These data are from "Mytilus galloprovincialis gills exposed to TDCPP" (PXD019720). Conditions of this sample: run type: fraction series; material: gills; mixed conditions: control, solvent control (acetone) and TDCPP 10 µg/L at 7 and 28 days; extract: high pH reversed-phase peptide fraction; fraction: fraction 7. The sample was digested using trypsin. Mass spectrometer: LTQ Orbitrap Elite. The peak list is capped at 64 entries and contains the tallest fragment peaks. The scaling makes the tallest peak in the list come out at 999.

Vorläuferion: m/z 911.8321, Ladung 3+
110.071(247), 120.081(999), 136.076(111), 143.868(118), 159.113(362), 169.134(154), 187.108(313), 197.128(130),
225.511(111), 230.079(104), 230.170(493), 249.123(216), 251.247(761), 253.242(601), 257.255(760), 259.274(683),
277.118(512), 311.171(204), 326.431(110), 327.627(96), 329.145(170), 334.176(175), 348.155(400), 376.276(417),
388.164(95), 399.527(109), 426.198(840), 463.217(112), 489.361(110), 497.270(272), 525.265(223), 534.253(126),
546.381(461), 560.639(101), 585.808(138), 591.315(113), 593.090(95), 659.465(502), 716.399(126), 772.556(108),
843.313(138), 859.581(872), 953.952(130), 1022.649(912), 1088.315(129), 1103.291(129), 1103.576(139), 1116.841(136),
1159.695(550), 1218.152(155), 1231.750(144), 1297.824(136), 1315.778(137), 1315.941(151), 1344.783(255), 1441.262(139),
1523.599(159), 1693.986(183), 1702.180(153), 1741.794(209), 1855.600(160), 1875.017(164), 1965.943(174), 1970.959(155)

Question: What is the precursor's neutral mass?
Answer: First m/z − 1.00728, then × 3: 2732.474 Da.

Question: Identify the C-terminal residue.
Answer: Lysine, symbol K.

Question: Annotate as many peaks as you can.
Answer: 120.081 = imm. F | 1022.649 = y_7+ | 859.581 = y_6+ | 426.198 = internal PVND | 1159.695 = y_8+ | 659.465 = y_4+ | 230.170 = tag ion | 546.381 = y_3+ | 376.276 = y_1+ | 348.155 = internal FEA | 159.113 = a_2+ | 187.108 = b_2+ | 1344.783 = y_10+ | 110.071 = imm. H | 525.265 = internal PVNDV | 311.171 = internal PVN | 334.176 = b_3+ | 329.145 = internal VND | 534.253 = b_5+ | 463.217 = b_4+ | 136.076 = imm. Y | 489.361 = y_2+ | 772.556 = y_5+ | 388.164 = internal HYS

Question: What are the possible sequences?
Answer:
  SVFEAAFPVNDVINAHYSILGLK[TMT6plex] - high